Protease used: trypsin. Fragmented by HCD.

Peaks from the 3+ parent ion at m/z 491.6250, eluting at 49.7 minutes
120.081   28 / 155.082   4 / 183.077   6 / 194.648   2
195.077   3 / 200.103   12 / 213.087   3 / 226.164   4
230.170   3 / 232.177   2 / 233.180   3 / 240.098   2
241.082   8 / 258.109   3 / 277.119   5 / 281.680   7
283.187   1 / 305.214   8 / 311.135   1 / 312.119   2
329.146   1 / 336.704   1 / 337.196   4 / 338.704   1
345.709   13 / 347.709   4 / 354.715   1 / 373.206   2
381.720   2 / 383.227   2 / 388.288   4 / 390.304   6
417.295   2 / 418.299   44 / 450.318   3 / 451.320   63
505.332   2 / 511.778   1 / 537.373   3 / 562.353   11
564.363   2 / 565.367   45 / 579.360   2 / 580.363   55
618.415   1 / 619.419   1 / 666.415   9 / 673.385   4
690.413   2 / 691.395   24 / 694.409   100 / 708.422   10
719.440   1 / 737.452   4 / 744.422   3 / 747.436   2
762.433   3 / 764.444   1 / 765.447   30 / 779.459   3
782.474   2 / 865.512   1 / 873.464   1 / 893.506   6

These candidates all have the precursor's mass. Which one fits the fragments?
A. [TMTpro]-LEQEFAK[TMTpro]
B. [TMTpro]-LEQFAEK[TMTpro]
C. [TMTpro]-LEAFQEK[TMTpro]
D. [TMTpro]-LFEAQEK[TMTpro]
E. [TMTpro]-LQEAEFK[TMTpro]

Option D, [TMTpro]-LFEAQEK[TMTpro]. In terms of matched b and y ions, the counts are 3 for A, 5 for B, 8 for C, 11 for D and 3 for E.

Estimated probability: 0.99
Peak assignments:
ion	m/z
y1	451.320
y1++	226.164
y2	580.363
y3	708.422
y3++	354.715
y4	779.459
b1	418.299
b2	565.367
b3	694.409
b4	765.447
b5	893.506
y2-H2O	562.353
y2-H2O++	281.680
y3-H2O	690.413
y3-NH3	691.395
y3-H2O++	345.709
y4-NH3	762.433
y4-NH3++	381.720
b4-H2O	747.436
a1	390.304
a2	537.373
a3	666.415
a4	737.452
a5	865.512
internal-AQ	200.103
internal-QE-H2O	240.098
internal-QE	258.109
internal-FE	277.119
internal-EAQ-H2O	311.135
internal-EAQ	329.146
imm F	120.081
cleaved tag	305.214